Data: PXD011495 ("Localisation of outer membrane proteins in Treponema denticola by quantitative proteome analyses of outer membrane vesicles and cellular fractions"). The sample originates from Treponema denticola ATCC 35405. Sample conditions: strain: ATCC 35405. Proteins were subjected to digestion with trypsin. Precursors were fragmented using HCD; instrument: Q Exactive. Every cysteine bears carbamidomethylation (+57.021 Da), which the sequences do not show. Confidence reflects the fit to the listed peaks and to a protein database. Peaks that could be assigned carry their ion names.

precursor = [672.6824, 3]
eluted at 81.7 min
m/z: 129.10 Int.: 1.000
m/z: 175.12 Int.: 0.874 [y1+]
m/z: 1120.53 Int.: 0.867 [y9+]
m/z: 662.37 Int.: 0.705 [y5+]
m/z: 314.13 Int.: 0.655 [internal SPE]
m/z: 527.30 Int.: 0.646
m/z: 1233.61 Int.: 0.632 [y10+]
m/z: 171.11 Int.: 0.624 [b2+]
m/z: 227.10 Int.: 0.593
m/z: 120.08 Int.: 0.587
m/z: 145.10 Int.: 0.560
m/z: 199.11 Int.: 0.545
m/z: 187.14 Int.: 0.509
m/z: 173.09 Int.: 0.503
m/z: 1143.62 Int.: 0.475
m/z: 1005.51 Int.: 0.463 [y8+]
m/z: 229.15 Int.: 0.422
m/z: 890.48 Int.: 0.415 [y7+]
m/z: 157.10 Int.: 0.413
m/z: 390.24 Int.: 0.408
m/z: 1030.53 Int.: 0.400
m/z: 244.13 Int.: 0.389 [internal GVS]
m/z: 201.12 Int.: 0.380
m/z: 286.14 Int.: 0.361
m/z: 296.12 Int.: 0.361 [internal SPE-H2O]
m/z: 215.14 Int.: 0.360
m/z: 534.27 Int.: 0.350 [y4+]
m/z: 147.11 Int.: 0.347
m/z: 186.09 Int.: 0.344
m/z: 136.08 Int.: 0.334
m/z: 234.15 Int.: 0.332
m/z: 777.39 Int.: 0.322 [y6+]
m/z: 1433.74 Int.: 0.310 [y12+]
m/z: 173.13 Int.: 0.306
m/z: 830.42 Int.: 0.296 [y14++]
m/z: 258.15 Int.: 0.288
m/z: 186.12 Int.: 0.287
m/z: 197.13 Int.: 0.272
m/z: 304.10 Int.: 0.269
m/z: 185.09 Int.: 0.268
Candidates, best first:
1. IGVSPESLLDDLDKMLDR - almost certain, 99%
Elemental formula: C86H146N22O31S | Share of listed intensity explained: 39% | Bonds covered: 11 of 17 | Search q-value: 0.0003 | Protein: Chaperone protein ClpB (clpB, Q73K92) | Species: Treponema denticola | Neutral mass: 2015.025 Da | Stretches of unproven order: I1-G2, V3-S4, P5-E6, S7-L8, M15-D17